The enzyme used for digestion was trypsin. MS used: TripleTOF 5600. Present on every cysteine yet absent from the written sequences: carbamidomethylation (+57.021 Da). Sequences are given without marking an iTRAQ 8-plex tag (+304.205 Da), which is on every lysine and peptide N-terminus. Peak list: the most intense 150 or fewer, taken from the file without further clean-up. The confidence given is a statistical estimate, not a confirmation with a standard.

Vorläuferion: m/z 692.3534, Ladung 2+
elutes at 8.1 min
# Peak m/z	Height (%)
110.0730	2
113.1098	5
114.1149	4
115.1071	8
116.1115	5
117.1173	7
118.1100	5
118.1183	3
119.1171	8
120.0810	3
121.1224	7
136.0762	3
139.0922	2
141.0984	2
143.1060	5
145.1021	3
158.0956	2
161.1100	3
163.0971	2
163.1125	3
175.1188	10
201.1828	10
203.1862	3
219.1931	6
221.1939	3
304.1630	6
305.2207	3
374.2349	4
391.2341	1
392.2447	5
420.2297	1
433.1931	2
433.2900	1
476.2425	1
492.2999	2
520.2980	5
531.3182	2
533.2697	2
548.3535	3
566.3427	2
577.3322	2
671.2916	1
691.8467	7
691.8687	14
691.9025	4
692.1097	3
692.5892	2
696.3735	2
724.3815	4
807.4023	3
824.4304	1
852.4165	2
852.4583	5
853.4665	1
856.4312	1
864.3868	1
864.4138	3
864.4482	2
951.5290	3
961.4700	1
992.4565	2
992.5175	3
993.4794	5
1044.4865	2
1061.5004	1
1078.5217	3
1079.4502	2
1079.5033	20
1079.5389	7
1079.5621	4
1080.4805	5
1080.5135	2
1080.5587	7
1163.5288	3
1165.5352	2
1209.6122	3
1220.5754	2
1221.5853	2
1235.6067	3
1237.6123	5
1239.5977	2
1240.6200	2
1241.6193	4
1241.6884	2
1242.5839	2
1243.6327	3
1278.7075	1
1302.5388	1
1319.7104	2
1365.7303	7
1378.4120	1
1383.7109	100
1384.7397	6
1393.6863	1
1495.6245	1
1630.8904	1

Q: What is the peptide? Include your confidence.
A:
1) SQGFQVEER (99%)

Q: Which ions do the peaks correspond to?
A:
reporter ion: 113.1098
reporter ion: 114.1149
reporter ion: 115.1071
reporter ion: 116.1115
reporter ion: 117.1173
reporter ion: 118.1100
reporter ion: 118.1183
reporter ion: 119.1171
reporter ion: 121.1224
y1-NH3+: 158.0956
y1+: 175.1188
y2+: 304.1630
b1+: 392.2447
a2+: 492.2999
b2+: 520.2980
b3+: 577.3322
b4+: 724.3815
y6+: 807.4023
b5+: 852.4583
b5+ 13C: 853.4665
y7+: 864.4138
b6+: 951.5290
b7+: 1080.5587
b8+: 1209.6122
precursor+: 1383.7109